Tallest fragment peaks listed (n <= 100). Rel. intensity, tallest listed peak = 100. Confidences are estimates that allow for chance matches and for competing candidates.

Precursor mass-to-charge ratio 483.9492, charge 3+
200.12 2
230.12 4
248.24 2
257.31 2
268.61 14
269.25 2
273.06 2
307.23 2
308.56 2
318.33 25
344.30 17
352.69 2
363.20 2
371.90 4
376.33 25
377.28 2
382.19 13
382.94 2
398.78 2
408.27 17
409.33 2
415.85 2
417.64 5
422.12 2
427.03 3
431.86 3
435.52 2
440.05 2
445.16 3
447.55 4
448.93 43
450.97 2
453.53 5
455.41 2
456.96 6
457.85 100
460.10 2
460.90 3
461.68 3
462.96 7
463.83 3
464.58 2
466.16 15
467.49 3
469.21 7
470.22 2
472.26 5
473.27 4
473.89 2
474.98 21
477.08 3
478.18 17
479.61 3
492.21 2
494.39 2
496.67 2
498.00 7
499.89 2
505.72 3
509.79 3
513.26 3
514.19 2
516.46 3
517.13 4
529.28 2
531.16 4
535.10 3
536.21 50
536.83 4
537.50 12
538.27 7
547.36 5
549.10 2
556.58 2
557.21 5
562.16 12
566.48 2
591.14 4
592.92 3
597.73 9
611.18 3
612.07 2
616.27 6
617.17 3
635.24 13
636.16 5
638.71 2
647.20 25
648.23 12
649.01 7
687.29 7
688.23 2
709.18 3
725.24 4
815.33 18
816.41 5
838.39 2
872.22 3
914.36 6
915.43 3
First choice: [TMT6plex]-C[Carbamidomethyl]ILAQVC[Carbamidomethyl]K[TMT6plex] (0.99)
Mass error: +0.6 ppm | Intensity explained: 57% | Protein match: F-box/LRR-repeat protein 16 (Fbxl16, A2RT62) | Protein positions: 115-122 | Protein's organism: Mus musculus | Precursor neutral mass: 1448.826 Da | Order not shown by the fragments: C1-L3
Ions assigned: 376.33 (y1); 536.21 (y2); 268.61 (y2++); 635.24 (y3); 318.33 (y3++); 382.19 (y4++); 417.64 (y5++); 616.27 (b3); 687.29 (b4); 344.30 (b4++); 815.33 (b5); 408.27 (b5++); 914.36 (b6); 457.85 (b6++); 537.50 (b7++); 448.93 (b6-H2O++); 478.18 (precursor-H2O+++); 377.28 (y1 M+1); 617.17 (b3 M+1); 636.16 (y3 M+1); 688.23 (b4 M+1); 816.41 (b5 M+1); 915.43 (b6 M+1)

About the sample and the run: The sample material stems from Mus musculus. The protein sample was treated with trypsin for digestion. The experiment used CID for fragmentation. Expect fragment mass errors of up to 0.5 m/z.